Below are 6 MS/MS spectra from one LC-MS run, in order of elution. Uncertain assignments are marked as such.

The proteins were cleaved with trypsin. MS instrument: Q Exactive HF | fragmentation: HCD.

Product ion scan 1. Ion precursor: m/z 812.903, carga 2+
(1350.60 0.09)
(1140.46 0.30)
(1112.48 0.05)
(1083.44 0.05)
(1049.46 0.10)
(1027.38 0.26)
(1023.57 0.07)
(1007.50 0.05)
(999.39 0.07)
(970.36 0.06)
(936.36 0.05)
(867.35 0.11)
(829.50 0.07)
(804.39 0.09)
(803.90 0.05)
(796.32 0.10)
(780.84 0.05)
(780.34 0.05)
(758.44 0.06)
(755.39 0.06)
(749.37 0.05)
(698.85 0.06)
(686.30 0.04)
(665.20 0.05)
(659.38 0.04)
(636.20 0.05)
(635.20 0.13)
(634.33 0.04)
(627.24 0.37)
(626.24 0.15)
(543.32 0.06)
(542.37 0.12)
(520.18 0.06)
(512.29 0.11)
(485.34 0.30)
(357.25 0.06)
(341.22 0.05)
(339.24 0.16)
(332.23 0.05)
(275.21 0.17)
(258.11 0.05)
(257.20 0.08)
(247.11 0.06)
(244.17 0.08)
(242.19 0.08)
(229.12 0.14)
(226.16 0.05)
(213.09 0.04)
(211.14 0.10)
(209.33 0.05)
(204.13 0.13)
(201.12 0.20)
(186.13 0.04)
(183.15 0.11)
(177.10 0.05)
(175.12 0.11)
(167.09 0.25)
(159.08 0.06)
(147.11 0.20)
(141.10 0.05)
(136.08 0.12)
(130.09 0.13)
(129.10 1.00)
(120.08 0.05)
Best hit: DLEEDH(cam)AC(cam)IPIKK
Match probability: 0.75
Fragment matches: 129.10 [y1-H2O]; 130.09 [y1-NH3]; 147.11 [y1]; 201.12 [a2]; 229.12 [b2]; 257.20 [y2-H2O]; 275.21 [y2]; 339.24 [int. PIK]; 485.34 [y4]; 512.29 [y8^2+]; 634.33 [y10^2+]; 698.85 [y11^2+]; 755.39 [y12^2+]; 796.32 [b6]; 803.90 [prec-H2O^2+]; 804.39 [prec-NH3^2+]; 829.50 [y7]; 867.35 [b7]; 999.39 [a8]; 1023.57 [y8]; 1027.38 [b8]; 1140.46 [b9]; 1350.60 [b11]

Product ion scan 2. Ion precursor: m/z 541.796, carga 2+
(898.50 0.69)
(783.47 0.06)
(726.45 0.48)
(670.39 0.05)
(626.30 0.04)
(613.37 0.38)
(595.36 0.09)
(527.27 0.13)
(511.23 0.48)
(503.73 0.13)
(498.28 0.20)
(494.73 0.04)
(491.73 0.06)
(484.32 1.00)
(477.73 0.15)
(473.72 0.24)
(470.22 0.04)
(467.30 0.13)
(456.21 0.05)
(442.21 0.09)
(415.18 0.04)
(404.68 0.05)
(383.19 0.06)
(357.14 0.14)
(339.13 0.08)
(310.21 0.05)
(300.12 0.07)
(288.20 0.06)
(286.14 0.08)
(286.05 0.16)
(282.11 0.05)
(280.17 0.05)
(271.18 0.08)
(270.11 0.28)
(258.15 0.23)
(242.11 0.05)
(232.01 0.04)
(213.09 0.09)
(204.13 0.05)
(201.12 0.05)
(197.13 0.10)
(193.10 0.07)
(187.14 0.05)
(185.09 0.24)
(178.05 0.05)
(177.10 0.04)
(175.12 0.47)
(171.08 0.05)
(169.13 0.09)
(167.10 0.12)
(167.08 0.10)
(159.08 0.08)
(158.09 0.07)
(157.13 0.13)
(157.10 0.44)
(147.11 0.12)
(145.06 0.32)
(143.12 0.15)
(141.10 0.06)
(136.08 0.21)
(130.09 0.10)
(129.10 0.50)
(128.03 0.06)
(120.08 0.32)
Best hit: SPD(cam)LEPVLR
Match probability: 0.75
Fragment matches: 157.10 [a2]; 158.09 [y1-NH3]; 169.13 [int. PV-CO]; 175.12 [y1]; 185.09 [b2]; 197.13 [int. PV]; 242.11 [int. PD(cam)-CO]; 258.15 [int. D(cam)L-CO]; 270.11 [int. PD(cam)]; 271.18 [y2-NH3]; 286.14 [int. D(cam)L]; 288.20 [y2]; 310.21 [int. PVL]; 339.13 [b3-H2O]; 357.14 [b3]; 383.19 [int. PD(cam)L]; 415.18 [int. D(cam)LE]; 467.30 [y4-NH3]; 470.22 [b4]; 484.32 [y4]; 498.28 [y8^2+]; 595.36 [y5-H2O]; 613.37 [y5]; 726.45 [y6]; 898.50 [y7]

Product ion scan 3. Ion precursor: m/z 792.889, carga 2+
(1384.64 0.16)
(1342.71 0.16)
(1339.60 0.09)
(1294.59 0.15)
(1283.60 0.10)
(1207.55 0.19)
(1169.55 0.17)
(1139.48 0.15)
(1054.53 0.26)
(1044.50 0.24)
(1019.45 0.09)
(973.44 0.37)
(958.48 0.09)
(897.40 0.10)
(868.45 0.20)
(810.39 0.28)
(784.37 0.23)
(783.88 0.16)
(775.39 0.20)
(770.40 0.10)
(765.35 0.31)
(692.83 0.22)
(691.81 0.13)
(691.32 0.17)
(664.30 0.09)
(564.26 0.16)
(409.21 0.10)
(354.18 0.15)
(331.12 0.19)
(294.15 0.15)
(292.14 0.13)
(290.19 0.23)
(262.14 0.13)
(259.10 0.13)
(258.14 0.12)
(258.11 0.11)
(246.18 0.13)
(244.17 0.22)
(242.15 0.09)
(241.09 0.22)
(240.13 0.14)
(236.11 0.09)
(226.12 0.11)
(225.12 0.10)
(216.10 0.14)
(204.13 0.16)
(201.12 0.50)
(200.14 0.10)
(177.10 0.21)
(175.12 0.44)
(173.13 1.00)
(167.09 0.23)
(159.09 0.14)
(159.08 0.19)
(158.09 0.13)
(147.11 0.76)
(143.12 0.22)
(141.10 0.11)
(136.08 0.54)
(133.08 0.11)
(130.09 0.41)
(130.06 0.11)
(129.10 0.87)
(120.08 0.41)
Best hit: SLTNDWEDH(cam)LAVK
Match probability: 0.35
Could also be: SLTNDWED(cam)HLAVK 0.20; SLTNDWE(cam)DHLAVK 0.15
Fragment matches (best match): 129.10 [y1-H2O]; 130.09 [y1-NH3]; 147.11 [y1]; 159.09 [imm(W)]; 173.13 [a2]; 201.12 [b2]; 246.18 [y2]; 331.12 [int. TND]; 692.83 [y11^2+]; 783.88 [prec-H2O^2+]; 784.37 [prec-NH3^2+]; 868.45 [y7]; 1054.53 [y8]; 1169.55 [y9]; 1283.60 [y10]; 1339.60 [b11]; 1384.64 [y11]

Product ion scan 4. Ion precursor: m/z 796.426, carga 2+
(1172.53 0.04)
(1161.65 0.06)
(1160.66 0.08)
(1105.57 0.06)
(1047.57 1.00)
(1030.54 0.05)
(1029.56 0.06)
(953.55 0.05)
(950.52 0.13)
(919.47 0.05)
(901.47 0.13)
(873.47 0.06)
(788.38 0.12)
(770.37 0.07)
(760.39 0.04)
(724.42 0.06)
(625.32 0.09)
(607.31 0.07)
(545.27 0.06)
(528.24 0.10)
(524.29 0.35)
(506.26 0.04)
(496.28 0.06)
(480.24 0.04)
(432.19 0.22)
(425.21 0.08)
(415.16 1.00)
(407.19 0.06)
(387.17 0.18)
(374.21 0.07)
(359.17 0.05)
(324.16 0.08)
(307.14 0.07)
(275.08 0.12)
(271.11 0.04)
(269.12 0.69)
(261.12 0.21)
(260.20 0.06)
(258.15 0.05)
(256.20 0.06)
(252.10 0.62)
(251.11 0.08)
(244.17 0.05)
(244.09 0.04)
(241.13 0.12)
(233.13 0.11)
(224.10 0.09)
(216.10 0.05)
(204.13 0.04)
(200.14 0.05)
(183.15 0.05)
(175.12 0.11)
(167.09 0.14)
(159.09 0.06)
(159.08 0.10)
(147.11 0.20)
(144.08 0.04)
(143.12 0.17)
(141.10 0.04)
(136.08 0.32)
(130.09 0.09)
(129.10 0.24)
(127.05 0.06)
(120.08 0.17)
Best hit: none found

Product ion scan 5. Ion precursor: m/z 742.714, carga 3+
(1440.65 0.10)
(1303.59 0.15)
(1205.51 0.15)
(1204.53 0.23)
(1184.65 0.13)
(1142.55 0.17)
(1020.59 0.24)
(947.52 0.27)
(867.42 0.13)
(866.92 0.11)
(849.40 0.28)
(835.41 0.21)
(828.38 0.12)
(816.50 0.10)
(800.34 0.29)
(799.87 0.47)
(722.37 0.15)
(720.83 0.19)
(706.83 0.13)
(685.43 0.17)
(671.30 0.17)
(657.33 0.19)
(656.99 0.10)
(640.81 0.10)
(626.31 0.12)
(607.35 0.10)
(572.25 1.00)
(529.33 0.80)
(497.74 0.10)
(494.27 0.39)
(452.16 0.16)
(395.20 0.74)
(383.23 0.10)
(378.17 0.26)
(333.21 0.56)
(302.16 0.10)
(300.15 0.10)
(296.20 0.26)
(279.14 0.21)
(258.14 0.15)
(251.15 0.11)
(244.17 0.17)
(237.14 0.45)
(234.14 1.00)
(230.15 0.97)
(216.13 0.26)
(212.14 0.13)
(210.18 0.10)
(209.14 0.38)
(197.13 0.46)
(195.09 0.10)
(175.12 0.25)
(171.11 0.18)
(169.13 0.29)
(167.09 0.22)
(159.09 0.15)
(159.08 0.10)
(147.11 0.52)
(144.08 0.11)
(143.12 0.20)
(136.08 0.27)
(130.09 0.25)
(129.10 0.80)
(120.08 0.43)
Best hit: (cam)-SLHVLDTFDGHFDGVPVVSK
Match probability: 0.65
Could also be: SLH(cam)VLDTFDGHFDGVPVVSK 0.05
Fragment matches (best match): 120.08 [imm(F)]; 129.10 [y1-H2O]; 130.09 [y1-NH3]; 147.11 [y1]; 167.09 [int. GH-CO]; 169.13 [int. VP-CO]; 195.09 [int. GH]; 197.13 [int. VP]; 209.14 [int. HV-CO]; 216.13 [y2-H2O]; 230.15 [a2]; 234.14 [y2]; 237.14 [int. HV]; 251.15 [int. LH]; 258.14 [b2]; 296.20 [int. VPV]; 333.21 [y3]; 383.23 [int. PVVS]; 395.20 [b3]; 494.27 [b4]; 529.33 [y5]; 607.35 [b5]; 656.99 [y18^3+]; 657.33 [y18^3+ isotope]; 685.43 [y7]; 799.87 [b14^2+]; 849.40 [b15^2+]; 866.92 [y16^2+]; 867.42 [y16^2+ isotope]; 947.52 [y9]; 1142.55 [b10]

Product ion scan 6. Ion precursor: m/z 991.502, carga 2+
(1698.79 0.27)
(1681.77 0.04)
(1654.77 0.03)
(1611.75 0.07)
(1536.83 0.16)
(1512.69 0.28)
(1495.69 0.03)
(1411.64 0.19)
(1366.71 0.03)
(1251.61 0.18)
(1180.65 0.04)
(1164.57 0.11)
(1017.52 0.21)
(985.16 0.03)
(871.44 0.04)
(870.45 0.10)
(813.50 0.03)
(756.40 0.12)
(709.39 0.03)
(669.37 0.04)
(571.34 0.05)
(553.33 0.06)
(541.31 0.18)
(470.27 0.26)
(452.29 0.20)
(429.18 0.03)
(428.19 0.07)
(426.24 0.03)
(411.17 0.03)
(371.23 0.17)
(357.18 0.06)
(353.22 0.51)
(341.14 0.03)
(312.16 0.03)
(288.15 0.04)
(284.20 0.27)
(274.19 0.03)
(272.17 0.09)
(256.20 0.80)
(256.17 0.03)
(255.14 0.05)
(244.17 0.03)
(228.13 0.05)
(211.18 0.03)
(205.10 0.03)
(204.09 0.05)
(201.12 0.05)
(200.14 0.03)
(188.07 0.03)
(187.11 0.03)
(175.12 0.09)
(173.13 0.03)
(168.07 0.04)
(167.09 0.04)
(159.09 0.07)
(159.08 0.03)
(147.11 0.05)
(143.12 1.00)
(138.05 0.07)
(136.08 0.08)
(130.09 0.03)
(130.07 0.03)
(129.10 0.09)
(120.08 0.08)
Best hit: (cam)-IISVTC(cam)SFFNSQAPTPR
Match probability: 0.35
Fragment matches: 120.08 [imm(F)]; 143.12 [a1]; 173.13 [int. IS-CO]; 175.12 [y1]; 187.11 [int. SV]; 201.12 [int. IS]; 255.14 [y2-NH3]; 256.20 [a2]; 272.17 [y2]; 284.20 [b2]; 288.15 [int. SVT]; 353.22 [b3-H2O]; 371.23 [b3]; 452.29 [b4-H2O]; 470.27 [y4]; 541.31 [y5]; 553.33 [b5-H2O]; 571.34 [b5]; 669.37 [y6]; 756.40 [y7]; 870.45 [y8]; 1017.52 [y9]; 1164.57 [y10]; 1251.61 [y11]; 1411.64 [y12]; 1495.69 [b13-NH3]; 1611.75 [y14]; 1681.77 [y15-NH3]; 1698.79 [y15]